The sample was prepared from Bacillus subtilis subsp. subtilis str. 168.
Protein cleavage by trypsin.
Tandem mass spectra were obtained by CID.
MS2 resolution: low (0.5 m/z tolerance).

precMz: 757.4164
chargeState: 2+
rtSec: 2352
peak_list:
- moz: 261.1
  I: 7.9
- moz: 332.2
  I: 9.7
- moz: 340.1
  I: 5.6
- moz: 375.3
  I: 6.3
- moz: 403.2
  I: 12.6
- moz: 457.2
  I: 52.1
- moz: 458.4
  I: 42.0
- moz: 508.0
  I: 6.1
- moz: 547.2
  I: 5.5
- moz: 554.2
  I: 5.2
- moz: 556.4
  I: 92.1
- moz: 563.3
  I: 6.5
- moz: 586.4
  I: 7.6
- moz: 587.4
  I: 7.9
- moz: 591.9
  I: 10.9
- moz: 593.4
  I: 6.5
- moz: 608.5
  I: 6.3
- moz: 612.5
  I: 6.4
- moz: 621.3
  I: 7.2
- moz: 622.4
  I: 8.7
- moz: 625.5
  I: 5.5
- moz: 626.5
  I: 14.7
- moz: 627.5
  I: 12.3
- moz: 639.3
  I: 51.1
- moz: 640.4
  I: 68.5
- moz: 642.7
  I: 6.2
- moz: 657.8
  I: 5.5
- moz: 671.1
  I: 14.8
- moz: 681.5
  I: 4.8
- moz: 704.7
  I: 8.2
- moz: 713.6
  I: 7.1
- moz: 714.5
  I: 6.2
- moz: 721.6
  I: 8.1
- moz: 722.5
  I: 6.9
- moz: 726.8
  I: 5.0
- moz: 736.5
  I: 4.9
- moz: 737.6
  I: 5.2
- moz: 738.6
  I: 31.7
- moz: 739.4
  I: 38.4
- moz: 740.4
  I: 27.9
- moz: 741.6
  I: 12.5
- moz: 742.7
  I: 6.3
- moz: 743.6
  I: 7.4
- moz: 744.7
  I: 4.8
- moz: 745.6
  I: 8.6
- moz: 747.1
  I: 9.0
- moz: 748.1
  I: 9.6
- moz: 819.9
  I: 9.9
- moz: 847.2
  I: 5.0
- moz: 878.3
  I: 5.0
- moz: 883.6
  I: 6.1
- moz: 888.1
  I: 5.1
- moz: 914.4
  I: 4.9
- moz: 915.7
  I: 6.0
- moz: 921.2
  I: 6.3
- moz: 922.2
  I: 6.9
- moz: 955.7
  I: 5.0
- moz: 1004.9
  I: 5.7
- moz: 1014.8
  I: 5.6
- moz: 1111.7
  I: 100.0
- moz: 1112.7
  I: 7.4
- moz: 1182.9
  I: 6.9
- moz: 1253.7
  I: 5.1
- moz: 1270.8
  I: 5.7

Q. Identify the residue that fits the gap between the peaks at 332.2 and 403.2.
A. The gap comes to 71.0. The residue that fits is alanine (A), residue mass 71.0.

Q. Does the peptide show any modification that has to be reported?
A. No, none to report.

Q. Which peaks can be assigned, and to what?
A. b2 (261.1) | b3 (332.2) | a4 (375.3) | b4 (403.2) | y11^2+ (556.4) | y5 (587.4) | y12^2+ (591.9) | a7 (626.5) | y11 (1111.7) | y11 isotope (1112.7) | y13 (1253.7) | b13 (1270.8)

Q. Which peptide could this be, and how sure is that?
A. FLAAPPGVSSELTPK
Match confidence: secure, 99%